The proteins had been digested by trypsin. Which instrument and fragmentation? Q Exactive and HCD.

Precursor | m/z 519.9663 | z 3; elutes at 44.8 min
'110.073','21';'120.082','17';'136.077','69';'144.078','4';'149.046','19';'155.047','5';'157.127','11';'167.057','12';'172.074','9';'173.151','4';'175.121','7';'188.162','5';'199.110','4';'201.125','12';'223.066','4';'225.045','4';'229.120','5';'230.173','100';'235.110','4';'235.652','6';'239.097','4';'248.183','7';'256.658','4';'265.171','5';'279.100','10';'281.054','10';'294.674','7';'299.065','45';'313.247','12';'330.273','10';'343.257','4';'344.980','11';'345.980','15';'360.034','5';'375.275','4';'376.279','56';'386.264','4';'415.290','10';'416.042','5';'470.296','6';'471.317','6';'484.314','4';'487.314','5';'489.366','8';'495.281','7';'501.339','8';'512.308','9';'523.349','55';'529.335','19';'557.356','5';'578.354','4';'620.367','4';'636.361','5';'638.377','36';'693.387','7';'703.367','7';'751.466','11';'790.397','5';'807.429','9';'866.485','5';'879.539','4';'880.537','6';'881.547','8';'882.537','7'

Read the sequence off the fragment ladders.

For precursor m/z 519.9663 and charge 3+: neutral mass 1556.877 Da.

y ions read from the C-terminal end; the starting point is water plus a proton (19.018):
y1 376.279: +357.261 = K(+229.16)
y2 523.349: +147.070 = F
y3 638.377: +115.028 = D
y4 751.466: +113.089 = L/I
y5 866.485: +115.019 = D
From the last y ion up to MH+: 691.40 = residues not identified by this step

b ladder (N-terminus first), start = proton (1.007):
b2 172.074: +171.067 = maybe G + N; order not shown
b3 529.335: +357.261 = K(+229.16)
b5 807.429: +278.094 = maybe D + Y, or F + M, or M + M(+15.99); order not shown

Between the cleavages of b 529.335 and y 866.485, by the precursor mass: 163.07 = Y

These singly charged ions give only part of the sequence: (171.067 Da)K[+229.1629]YDLDFK[+229.1629]. L is written for L/I.

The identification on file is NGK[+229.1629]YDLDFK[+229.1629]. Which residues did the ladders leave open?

171.067 = NG (calculated 171.064)
Its calculated mass is 1556.860 Da, and the precursor gives 1556.877.

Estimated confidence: 99%
Fragment ions: intact tag (230.173), immonium Y (136.077), y1 (376.279), y2 (523.349), y3 (638.377), b3 (529.335), immonium F (120.082), int(DL-CO) (201.125), y4 (751.466), int(YD) (279.100), int(GK[+229.1629]) (415.290), b2 (172.074), b3-NH3 (512.308), b5 (807.429), a3 (501.339), int(GK[+229.1629]YD) (693.387), b5-NH3 (790.397), int(K[+229.1629]YD) (636.361), b3++ (265.171), y5 (866.485), int(DL) (229.120), b2-NH3 (155.047), b3-NH3++ (256.658), a2 (144.078), y3-H2O (620.367), int(GK[+229.1629]Y) (578.354)